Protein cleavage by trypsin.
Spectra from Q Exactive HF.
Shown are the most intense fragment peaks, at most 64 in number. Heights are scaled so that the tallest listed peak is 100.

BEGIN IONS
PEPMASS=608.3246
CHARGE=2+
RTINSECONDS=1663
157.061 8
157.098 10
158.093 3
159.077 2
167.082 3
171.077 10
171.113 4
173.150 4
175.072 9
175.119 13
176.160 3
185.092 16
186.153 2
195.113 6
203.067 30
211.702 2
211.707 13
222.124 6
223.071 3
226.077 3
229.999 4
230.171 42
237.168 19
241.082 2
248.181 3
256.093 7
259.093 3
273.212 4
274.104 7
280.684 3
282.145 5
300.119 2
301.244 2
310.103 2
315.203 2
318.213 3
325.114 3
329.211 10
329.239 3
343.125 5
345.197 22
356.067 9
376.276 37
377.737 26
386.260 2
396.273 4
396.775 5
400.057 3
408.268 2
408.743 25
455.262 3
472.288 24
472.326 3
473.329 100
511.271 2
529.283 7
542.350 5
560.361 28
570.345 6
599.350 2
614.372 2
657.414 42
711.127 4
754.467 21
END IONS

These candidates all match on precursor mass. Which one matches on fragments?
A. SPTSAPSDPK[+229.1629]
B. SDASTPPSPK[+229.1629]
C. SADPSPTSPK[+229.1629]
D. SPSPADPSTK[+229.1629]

B fits best. b and y ions matched in the spectrum: 3 for A, 8 for B, 6 for C and 2 for D.

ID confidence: firm
Fragment annotation:
m/z 473.329: y2
m/z 230.171: whole tag
m/z 657.414: y4
m/z 376.276: y1
m/z 203.067: b2
m/z 560.361: y3
m/z 377.737: y5++
m/z 754.467: y5
m/z 185.092: internal PS
m/z 157.098: internal PS-CO
m/z 175.072: a2
m/z 274.104: b3
m/z 256.093: b3-H2O
m/z 195.113: internal PP
m/z 343.125: b4-H2O
m/z 282.145: internal PPS
m/z 542.350: y3-H2O
m/z 167.082: internal PS-H2O
m/z 159.077: internal AS